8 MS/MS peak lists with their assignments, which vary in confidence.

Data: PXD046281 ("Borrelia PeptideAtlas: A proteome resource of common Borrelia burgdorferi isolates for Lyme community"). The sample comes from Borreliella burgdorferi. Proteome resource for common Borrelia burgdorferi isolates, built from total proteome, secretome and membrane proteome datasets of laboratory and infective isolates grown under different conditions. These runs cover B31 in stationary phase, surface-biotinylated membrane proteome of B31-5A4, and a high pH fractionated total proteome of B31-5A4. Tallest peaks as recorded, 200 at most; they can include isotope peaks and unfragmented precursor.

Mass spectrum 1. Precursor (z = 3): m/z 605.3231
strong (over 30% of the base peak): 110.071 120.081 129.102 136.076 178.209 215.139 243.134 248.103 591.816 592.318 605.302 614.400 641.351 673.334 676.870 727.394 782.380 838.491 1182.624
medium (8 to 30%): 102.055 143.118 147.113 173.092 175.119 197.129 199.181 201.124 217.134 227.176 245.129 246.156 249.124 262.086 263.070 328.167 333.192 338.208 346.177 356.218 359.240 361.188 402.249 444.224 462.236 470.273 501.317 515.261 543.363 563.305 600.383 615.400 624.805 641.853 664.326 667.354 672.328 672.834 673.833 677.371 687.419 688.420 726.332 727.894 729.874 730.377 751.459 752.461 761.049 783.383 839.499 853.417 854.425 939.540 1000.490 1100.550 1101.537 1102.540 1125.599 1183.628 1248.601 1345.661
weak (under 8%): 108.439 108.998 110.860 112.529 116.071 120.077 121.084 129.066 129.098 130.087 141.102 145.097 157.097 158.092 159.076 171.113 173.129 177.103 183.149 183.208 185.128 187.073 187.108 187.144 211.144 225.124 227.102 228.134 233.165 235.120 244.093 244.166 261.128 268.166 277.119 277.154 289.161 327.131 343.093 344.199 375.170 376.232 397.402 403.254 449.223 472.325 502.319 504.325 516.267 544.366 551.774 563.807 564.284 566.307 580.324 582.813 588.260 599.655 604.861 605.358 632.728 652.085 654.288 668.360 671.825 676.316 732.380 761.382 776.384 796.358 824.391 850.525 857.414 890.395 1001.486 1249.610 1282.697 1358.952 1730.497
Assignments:
- 102.055: Imm-E
- 110.071: Imm-H
- 120.081: Imm-F
- 121.084: Imm-F iso1
- 158.092: y1-NH3
- 175.119: y1
- 228.134: internal-AVG
- 244.093: internal-GGE
- 246.156: y2
- 359.240: y3
- 376.232: y7++
- 470.273: y9++
- 472.325: y4
- 543.363: y5
- 544.366: y5 iso1
- 563.305: y11++
- 563.807: y11++ iso1
- 582.813: y12-H2O++
- 591.816: y12++
- 592.318: y12++ iso1
- 614.400: y6
- 615.400: y6 iso1
- 641.351: y13++
- 641.853: y13++ iso1
- 676.870: y14++
- 677.371: y14++ iso1
- 727.394: y15++
- 727.894: y15++ iso1
- 751.459: y7
- 752.461: y7 iso1
- 838.491: y8
- 839.499: y8 iso1
- 939.540: y9
- 1125.599: y11
- 1182.624: y12
- 1183.628: y12 iso1
Possible identities:
- (+42.01)-GFLTAVGGETSHAAILAR picked at isotope +1 | 90%
Molecular formula: C80H129N23O25 | Calculated mass: 1811.9530 Da | Cleavages seen: 14 of 17

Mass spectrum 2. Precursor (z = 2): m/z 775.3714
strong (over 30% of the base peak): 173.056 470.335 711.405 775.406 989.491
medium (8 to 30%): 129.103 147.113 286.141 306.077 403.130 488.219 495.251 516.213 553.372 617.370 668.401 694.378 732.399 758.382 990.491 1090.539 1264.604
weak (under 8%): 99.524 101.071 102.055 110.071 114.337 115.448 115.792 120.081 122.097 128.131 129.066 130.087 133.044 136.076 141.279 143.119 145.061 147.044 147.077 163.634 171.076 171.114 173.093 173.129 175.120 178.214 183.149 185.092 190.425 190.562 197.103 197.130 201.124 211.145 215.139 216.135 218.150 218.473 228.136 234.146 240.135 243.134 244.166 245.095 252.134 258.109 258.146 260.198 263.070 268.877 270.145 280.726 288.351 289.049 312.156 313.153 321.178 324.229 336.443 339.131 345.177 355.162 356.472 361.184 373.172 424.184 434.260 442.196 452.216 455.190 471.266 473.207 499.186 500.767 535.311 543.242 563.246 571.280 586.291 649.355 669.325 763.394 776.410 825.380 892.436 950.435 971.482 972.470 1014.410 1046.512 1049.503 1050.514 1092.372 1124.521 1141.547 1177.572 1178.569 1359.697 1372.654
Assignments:
- 102.055: Imm-E
- 129.103: y1-H2O
- 130.087: y1-NH3
- 147.113: y1
- 216.135: y2-H2O
- 234.146: y2
- 286.141: internal-STP
- 321.178: y3
- 373.172: internal-SSTP
- 434.260: y4
- 442.196: internal-TPEN
- 455.190: internal-PENN
- 495.251: y9++
- 535.311: y5
- 649.355: y6
- 669.325: internal-PENNTL
- 763.394: y7
- 892.436: y8
- 971.482: y9-H2O
- 972.470: y9-NH3
- 989.491: y9
- 990.491: y9 iso1
- 1090.539: y10
- 1177.572: y11
- 1178.569: y11 iso1
- 1264.604: y12
Possible identities:
- (+42.01)-EISSTPENNTLSSK picked at isotope +1 | 99%
Molecular formula: C63H105N17O28 | Calculated mass: 1547.7315 Da | Cleavages seen: 12 of 13

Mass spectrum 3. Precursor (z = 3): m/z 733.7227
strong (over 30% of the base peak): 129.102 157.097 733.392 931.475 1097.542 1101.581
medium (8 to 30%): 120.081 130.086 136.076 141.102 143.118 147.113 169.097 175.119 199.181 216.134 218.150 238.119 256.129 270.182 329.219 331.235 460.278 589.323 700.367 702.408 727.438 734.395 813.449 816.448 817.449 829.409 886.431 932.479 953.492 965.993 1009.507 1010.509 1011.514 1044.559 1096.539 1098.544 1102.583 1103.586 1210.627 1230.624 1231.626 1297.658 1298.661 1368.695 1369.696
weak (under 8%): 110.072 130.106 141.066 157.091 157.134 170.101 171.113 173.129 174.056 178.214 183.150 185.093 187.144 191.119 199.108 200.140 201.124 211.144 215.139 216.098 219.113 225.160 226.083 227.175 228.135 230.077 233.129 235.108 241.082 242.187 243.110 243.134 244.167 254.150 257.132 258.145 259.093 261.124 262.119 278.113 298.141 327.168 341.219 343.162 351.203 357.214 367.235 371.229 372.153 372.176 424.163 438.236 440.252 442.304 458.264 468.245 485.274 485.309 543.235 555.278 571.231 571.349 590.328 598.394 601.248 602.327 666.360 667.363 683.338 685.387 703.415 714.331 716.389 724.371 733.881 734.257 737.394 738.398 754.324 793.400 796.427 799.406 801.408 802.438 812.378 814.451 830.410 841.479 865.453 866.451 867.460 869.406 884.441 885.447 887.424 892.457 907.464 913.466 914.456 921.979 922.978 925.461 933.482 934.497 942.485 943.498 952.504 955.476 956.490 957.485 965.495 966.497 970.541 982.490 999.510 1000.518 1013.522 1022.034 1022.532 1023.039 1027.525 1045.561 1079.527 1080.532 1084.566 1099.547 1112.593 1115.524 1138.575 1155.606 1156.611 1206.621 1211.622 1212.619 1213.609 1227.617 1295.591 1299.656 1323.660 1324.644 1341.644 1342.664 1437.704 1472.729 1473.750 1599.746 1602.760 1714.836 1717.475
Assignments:
- 129.102: y1-H2O
- 130.086: y1-NH3
- 130.106: y1-H2O iso1
- 147.113: y1
- 200.140: y2-H2O
- 201.124: y2-NH3
- 218.150: y2
- 329.219: internal-ISK
- 331.235: y3
- 343.162: internal-IDN
- 371.229: internal-KIE
- 372.176: internal-IEE
- 442.304: internal-ISKI
- 458.264: internal-SKIE
- 460.278: y4
- 485.274: b8++
- 589.323: y5
- 590.328: y5 iso1
- 685.387: y6-NH3
- 702.408: y6
- 703.415: y6 iso1
- 816.448: y7
- 817.449: y7 iso1
- 841.479: b7
- 913.466: y8-H2O
- 914.456: y8-NH3
- 931.475: y8
- 932.479: y8 iso1
- 933.482: y8 iso2
- 934.497: y8 iso3
- 952.504: b8-NH3
- 965.993: y17++
- 966.497: y17++ iso1
- 982.490: b17-H2O++
- 1013.522: y18-H2O++
- 1022.532: y18++
- 1023.039: y18++ iso1
- 1027.525: y9-NH3
- 1044.559: y9
- 1045.561: y9 iso1
- 1084.566: y10-NH3
- 1101.581: y10
- 1102.583: y10 iso1
- 1103.586: y10 iso2
- 1138.575: b10-NH3
- 1155.606: b10
- 1156.611: b10 iso1
- 1212.619: y11-H2O
- 1213.609: y11-H2O iso1
- 1230.624: y11
- 1231.626: y11 iso1
- 1341.644: y12-NH3
- 1342.664: y12-NH3 iso1
- 1602.760: y14
Possible identities:
- (+42.01)-IISKIEN(+0.98)QEGIDNIEEIAK | 70%
- (+42.01)-IISKIENQEGIDNIEEIAK picked at isotope +1 | 20%

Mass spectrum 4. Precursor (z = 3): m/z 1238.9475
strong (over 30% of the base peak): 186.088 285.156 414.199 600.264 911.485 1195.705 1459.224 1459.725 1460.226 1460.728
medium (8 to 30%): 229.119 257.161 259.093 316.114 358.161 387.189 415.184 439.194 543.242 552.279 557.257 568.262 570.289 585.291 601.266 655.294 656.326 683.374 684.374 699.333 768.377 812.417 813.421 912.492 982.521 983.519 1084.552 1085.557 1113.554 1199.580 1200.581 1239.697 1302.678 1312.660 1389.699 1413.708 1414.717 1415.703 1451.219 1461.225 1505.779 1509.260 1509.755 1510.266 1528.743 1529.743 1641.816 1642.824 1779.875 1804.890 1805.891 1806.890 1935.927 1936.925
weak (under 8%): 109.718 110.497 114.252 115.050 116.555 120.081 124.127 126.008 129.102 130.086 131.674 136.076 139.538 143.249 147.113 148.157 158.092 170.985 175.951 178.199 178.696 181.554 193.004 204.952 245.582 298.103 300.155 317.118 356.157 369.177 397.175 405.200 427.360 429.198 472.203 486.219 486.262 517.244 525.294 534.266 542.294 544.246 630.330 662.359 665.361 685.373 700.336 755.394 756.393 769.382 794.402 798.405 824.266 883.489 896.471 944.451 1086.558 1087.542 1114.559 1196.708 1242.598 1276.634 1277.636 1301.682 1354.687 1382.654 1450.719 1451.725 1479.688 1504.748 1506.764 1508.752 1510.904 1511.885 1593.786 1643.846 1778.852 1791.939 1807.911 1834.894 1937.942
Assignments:
- 129.102: y1-H2O
- 130.086: y1-NH3
- 136.076: Imm-Y
- 147.113: y1
- 298.103: internal-EEG-H2O
- 300.155: internal-AVE
- 316.114: internal-EEG
- 317.118: internal-EEG iso1
- 356.157: internal-PGGGS
- 358.161: internal-VEE
- 387.189: y3-H2O
- 405.200: y3
- 415.184: internal-VEEG
- 429.198: internal-AVEE
- 534.266: y9-NH3++
- 568.262: y4
- 655.294: y5
- 768.377: y6
- 769.382: y6 iso1
- 812.417: y14-H2O++
- 896.471: y7
- 983.519: y8
- 1084.552: y9
- 1085.557: y9 iso1
- 1086.558: y9 iso2
- 1199.580: y10
- 1200.581: y10 iso1
- 1312.660: y11
- 1413.708: y12
- 1414.717: y12 iso1
- 1415.703: y12 iso2
- 1450.719: y27-NH3++
- 1451.219: y27-NH3++ iso1
- 1451.725: y27-NH3++ iso2
- 1459.224: y27++
- 1459.725: y27++ iso1
- 1460.226: y27++ iso2
- 1460.728: y27++ iso3
- 1508.752: y28++
- 1509.260: y28++ iso1
- 1509.755: y28++ iso2
- 1510.266: y28++ iso3
- 1528.743: y13
- 1529.743: y13 iso1
- 1641.816: y14
- 1642.824: y31-NH3++
- 1804.890: y15
- 1805.891: y15 iso1
- 1806.890: y15 iso2
- 1807.911: y15 iso3
- 1935.927: y16
- 1936.925: y16 iso1
- 1937.942: y16 iso2
Possible identities:
- (+42.01)-AAVEEGVVPGGGSTLIEVAMYLDTIDTSKLSYEEK picked at isotope +1 | 99%
Molecular formula: C163H261N37O59S | Calculated mass: 3712.8281 Da | Cleavages seen: 17 of 34

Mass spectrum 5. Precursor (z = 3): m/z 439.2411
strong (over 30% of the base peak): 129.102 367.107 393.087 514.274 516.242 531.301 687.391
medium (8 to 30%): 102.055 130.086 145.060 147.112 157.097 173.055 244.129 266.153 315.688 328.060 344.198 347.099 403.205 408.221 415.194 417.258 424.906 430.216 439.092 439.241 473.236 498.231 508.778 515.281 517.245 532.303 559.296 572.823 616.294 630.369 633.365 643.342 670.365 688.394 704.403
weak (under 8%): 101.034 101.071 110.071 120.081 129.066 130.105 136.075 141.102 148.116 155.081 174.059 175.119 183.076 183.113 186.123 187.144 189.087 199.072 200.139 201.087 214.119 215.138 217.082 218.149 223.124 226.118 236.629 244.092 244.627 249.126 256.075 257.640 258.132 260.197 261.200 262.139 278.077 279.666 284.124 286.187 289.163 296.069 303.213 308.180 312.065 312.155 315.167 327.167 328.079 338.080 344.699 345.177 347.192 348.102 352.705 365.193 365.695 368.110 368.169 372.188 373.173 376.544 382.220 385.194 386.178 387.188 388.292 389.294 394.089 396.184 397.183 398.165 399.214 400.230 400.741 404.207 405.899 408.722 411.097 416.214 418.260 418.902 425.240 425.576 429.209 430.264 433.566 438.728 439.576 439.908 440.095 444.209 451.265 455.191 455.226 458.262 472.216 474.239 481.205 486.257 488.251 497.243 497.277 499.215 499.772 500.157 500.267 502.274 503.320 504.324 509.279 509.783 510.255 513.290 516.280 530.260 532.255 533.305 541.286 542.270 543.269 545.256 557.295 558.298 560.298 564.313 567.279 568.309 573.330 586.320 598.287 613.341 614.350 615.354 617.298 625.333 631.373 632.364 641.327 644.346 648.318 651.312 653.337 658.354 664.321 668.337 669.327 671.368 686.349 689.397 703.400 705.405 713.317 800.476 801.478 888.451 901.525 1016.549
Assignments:
- 129.102: y1-H2O
- 130.086: y1-NH3
- 130.105: y1-H2O iso1
- 147.112: y1
- 148.116: y1 iso1
- 257.640: y4-NH3++
- 266.153: y4++
- 286.187: y2-NH3
- 303.213: y2
- 315.167: internal-AKD
- 315.688: y5++
- 327.167: internal-KDT-H2O
- 344.198: y6++
- 344.699: y6++ iso1
- 345.177: internal-KDT
- 382.220: y10+++
- 385.194: internal-NNR
- 387.188: internal-DTLG
- 396.184: b4-H2O
- 400.230: y3-NH3
- 400.741: y7++
- 405.899: y11+++
- 416.214: internal-AKDT
- 417.258: y3
- 418.260: y3 iso1
- 451.265: y8++
- 458.262: internal-KDTL
- 499.772: y9-H2O++
- 500.267: y9-NH3++
- 508.778: y9++
- 509.279: y9++ iso1
- 509.783: y9++ iso2
- 513.290: y4-H2O
- 514.274: y4-NH3
- 515.281: y4-NH3 iso1
- 516.280: y4-NH3 iso2
- 531.301: y4
- 532.303: y4 iso1
- 533.305: y4 iso2
- 564.313: y10-NH3++
- 572.823: y10++
- 573.330: y10++ iso1
- 613.341: y5-NH3
- 614.350: y5-NH3 iso1
- 630.369: y5
- 631.373: y5 iso1
- 670.365: y6-NH3
- 671.368: y6-NH3 iso1
- 687.391: y6
- 688.394: y6 iso1
- 689.397: y6 iso2
- 800.476: y7
- 801.478: y7 iso1
- 901.525: y8
- 1016.549: y9
Possible identities:
- (+42.01)-GAKDTLGVNNRK picked at isotope +1 | 90%
Molecular formula: C54H95N19O19 | Calculated mass: 1313.7052 Da | Cleavages seen: 11 of 11

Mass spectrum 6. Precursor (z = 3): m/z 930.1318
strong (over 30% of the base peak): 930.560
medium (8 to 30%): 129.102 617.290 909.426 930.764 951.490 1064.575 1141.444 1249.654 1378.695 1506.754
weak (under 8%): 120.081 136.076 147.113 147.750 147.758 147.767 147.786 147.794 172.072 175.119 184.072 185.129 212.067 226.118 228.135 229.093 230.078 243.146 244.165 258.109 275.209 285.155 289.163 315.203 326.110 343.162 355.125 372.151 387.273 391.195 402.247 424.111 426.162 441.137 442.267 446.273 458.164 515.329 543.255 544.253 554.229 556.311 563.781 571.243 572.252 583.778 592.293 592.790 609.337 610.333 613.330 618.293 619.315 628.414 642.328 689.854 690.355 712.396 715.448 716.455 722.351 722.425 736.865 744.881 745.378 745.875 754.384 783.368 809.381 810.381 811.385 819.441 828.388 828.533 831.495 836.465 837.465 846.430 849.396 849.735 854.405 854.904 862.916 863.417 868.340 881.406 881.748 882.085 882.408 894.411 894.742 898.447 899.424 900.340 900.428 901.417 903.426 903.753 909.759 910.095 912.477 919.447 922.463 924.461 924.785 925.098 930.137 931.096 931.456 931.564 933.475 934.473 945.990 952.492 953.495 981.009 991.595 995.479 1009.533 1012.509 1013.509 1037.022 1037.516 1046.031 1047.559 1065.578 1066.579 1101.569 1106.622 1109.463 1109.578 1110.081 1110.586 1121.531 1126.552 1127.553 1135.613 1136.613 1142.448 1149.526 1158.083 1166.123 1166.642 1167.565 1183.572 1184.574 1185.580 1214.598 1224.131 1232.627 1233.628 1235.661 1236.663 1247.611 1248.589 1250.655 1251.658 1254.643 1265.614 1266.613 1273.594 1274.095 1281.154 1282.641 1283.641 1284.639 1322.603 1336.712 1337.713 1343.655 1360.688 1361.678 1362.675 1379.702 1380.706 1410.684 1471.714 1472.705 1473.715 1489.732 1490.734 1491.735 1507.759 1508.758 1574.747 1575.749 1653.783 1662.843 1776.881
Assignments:
- 129.102: y1-H2O
- 136.076: Imm-Y
- 147.113: y1
- 172.072: internal-NG
- 185.129: internal-AL
- 212.067: b2-NH3
- 228.135: internal-LN
- 229.093: b2
- 230.078: internal-ND
- 243.146: internal-NK
- 258.109: internal-QE
- 275.209: y2
- 285.155: internal-LNG
- 326.110: b3-NH3
- 343.162: internal-NDI
- 372.151: internal-QEN
- 391.195: internal-NLY
- 441.137: b4-NH3
- 442.267: internal-IKEA
- 446.273: y4
- 458.164: b4
- 543.255: a5
- 544.253: a5 iso1
- 563.781: b10++
- 571.243: b5
- 572.252: b5 iso1
- 583.778: b11-NH3++
- 592.293: b11++
- 609.337: y5
- 610.333: y5 iso1
- 689.854: y12++
- 690.355: y12++ iso1
- 722.425: y6
- 744.881: y13-H2O++
- 810.381: b7-H2O
- 811.385: b7-H2O iso1
- 819.441: y7-NH3
- 828.388: b7
- 836.465: y7
- 837.465: y7 iso1
- 854.405: b16-NH3++
- 854.904: b16-NH3++ iso1
- 862.916: b16++
- 863.417: b16++ iso1
- 881.406: b8-H2O
- 882.408: b8-H2O iso1
- 899.424: b8
- 900.428: b8 iso1
- 901.417: b8 iso2
- 924.461: prec-NH3+++
- 924.785: prec-NH3+++ iso1
- 930.137: prec+++
- 934.473: y8-NH3
- 951.490: y8
- 952.492: y8 iso1
- 953.495: y8 iso2
- 981.009: y18++
- 995.479: b9-NH3
- 1012.509: b9
- 1013.509: b9 iso1
- 1037.022: y19-NH3++
- 1037.516: y19-NH3++ iso1
- 1064.575: y9
- 1065.578: y9 iso1
- 1066.579: y9 iso2
- 1109.578: y20++
- 1110.081: y20++ iso1
- 1110.586: y20++ iso2
- 1126.552: b10
- 1127.553: b10 iso1
- 1135.613: y10
- 1136.613: y10 iso1
- 1166.123: y21++
- 1166.642: y21++ iso1
- 1183.572: b11
- 1184.574: b11 iso1
- 1185.580: b11 iso2
- 1232.627: y11-NH3
- 1233.628: y11-NH3 iso1
- 1248.589: b23-H2O++
- 1249.654: y11
- 1250.655: y11 iso1
- 1251.658: y11 iso2
- 1254.643: a12
- 1265.614: b12-NH3
- 1266.613: b12-NH3 iso1
- 1282.641: b12
- 1283.641: b12 iso1
- 1284.639: b12 iso2
- 1360.688: y12-H2O
- 1361.678: y12-NH3
- 1362.675: y12-NH3 iso1
- 1378.695: y12
- 1379.702: y12 iso1
- 1380.706: y12 iso2
- 1489.732: y13-NH3
- 1490.734: y13-NH3 iso1
- 1491.735: y13-NH3 iso2
- 1506.754: y13
- 1507.759: y13 iso1
- 1508.758: y13 iso2
- 1653.783: b15
- 1662.843: y15
- 1776.881: y16
Possible identities:
- NNNDIKEALNGVQENAIN(+0.98)NLYGNKK | 85%
- NNNDIKEALNGVQENAINN(+0.98)LYGNKK | 15%
Molecular formula: C117H190N36O43 | Calculated mass: 2787.3787 Da | Cleavages seen: 20 of 24

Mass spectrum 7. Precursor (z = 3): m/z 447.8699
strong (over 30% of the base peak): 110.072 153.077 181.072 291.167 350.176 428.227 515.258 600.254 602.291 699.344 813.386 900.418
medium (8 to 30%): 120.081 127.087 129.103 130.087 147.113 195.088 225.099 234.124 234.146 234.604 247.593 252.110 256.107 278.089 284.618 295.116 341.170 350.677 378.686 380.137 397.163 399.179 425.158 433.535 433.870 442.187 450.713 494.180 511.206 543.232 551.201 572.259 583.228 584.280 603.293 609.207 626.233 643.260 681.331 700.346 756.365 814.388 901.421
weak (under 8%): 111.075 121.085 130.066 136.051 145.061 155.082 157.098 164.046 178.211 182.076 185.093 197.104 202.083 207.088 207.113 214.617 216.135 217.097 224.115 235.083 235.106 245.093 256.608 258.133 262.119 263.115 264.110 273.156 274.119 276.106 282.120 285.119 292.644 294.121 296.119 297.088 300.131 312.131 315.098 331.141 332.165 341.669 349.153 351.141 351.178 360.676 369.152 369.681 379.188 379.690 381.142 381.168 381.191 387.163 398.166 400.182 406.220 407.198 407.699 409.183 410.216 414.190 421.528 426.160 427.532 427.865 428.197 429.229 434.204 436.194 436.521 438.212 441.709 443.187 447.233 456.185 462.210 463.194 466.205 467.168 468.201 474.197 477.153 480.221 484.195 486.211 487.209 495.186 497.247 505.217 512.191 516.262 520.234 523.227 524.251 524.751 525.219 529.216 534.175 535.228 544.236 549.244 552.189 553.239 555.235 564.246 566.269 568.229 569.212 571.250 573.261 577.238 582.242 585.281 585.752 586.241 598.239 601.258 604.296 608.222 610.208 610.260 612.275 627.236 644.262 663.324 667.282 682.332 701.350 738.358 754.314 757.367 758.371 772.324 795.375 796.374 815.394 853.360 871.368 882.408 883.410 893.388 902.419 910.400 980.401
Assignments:
- 110.072: Imm-H
- 111.075: Imm-H iso1
- 120.081: Imm-F
- 121.085: Imm-F iso1
- 127.087: internal-GP-CO
- 129.103: y1-H2O
- 130.087: y1-NH3
- 145.061: internal-SG
- 147.113: y1
- 155.082: internal-GP
- 157.098: internal-PS-CO
- 185.093: internal-PS
- 195.088: internal-HG
- 197.104: internal-SH-CO
- 202.083: internal-SGG
- 207.088: internal-SH-H2O
- 207.113: internal-FS-CO
- 214.617: y4++
- 216.135: y2-H2O
- 217.097: internal-FS-H2O
- 225.099: internal-SH
- 234.146: y2
- 235.106: internal-FS
- 258.133: y5++
- 264.110: internal-SHG-H2O
- 273.156: y3-H2O
- 282.120: internal-SHG
- 291.167: y3
- 292.644: y6-H2O++
- 294.121: internal-SSH-H2O
- 312.131: internal-SSH
- 341.170: y7-H2O++
- 341.669: y7-H2O++ iso1
- 349.153: internal-FSGG
- 350.176: y7++
- 350.677: y7++ iso1
- 351.178: y7++ iso2
- 369.152: internal-SSHG
- 369.681: y8-H2O++
- 378.686: y8++
- 379.188: y8++ iso1
- 379.690: y8++ iso2
- 407.198: y9++
- 407.699: y9++ iso1
- 409.183: internal-PSSH
- 410.216: y4-H2O
- 428.227: y4
- 429.229: y4 iso1
- 441.709: y10-H2O++
- 450.713: y10++
- 466.205: internal-PSSHG
- 497.247: y5-H2O
- 515.258: y5
- 516.262: y5 iso1
- 524.251: y11++
- 524.751: y11++ iso1
- 553.239: internal-PSSHGS
- 584.280: y6-H2O
- 585.281: y6-H2O iso1
- 598.239: b12++
- 602.291: y6
- 603.293: y6 iso1
- 604.296: y6 iso2
- 681.331: y7-H2O
- 682.332: y7-H2O iso1
- 699.344: y7
- 700.346: y7 iso1
- 701.350: y7 iso2
- 738.358: y8-H2O
- 756.365: y8
- 757.367: y8 iso1
- 758.371: y8 iso2
- 795.375: y9-H2O
- 796.374: y9-H2O iso1
- 813.386: y9
- 814.388: y9 iso1
- 815.394: y9 iso2
- 882.408: y10-H2O
- 883.410: y10-H2O iso1
- 900.418: y10
- 901.421: y10 iso1
- 902.419: y10 iso2
Possible identities:
- (+42.01)-HN(+0.98)FSGGPSSHGSK | 85%
Molecular formula: C56H80N18O21 | Calculated mass: 1340.5745 Da | Cleavages seen: 11 of 12

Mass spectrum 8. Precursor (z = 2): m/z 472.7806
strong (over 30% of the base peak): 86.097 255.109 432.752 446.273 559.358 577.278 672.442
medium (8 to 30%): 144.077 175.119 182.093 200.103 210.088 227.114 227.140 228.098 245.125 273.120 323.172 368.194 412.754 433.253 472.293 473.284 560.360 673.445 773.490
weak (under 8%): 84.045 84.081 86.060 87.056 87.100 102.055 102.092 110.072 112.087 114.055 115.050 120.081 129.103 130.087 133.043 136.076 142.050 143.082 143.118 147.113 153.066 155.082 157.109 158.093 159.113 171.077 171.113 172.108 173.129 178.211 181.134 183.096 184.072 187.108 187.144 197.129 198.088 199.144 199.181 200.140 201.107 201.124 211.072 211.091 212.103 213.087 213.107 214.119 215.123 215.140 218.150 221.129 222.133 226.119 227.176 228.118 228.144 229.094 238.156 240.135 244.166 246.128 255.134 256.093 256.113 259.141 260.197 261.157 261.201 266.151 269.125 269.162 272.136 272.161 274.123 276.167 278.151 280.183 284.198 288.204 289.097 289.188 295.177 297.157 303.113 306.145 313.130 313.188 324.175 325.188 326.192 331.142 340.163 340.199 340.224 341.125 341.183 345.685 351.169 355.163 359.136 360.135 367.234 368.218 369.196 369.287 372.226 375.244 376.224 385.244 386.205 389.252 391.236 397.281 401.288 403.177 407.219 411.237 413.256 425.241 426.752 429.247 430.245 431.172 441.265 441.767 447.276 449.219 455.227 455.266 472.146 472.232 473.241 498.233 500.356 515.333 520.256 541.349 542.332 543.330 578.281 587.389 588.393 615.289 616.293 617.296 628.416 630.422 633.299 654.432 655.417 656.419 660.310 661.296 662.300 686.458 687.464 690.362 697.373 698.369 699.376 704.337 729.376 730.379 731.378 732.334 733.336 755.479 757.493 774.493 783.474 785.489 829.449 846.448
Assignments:
- 84.081: Imm-K-NH3
- 86.097: Imm-L/I
- 87.056: Imm-N
- 87.100: Imm-L/I iso1
- 129.103: y1-H2O
- 130.087: y1-NH3
- 147.113: y1
- 187.108: y2-NH3
- 280.183: y5++
- 413.256: internal-INKG
- 429.247: y4-NH3
- 430.245: y4-NH3 iso1
- 446.273: y4
- 447.276: y4 iso1
- 542.332: y5-NH3
- 543.330: y5-NH3 iso1
- 559.358: y5
- 560.360: y5 iso1
- 655.417: y6-NH3
- 656.419: y6-NH3 iso1
- 672.442: y6
- 673.445: y6 iso1
- 755.479: y7-H2O
- 773.490: y7
- 774.493: y7 iso1
Possible identities:
- (+42.01)-Q(+0.98)TIINKGK | 85%
- (+42.01)-QTIINKGK picked at isotope +1 | 5%
Molecular formula: C41H73N11O14 | Calculated mass: 943.5338 Da | Cleavages seen: 5 of 7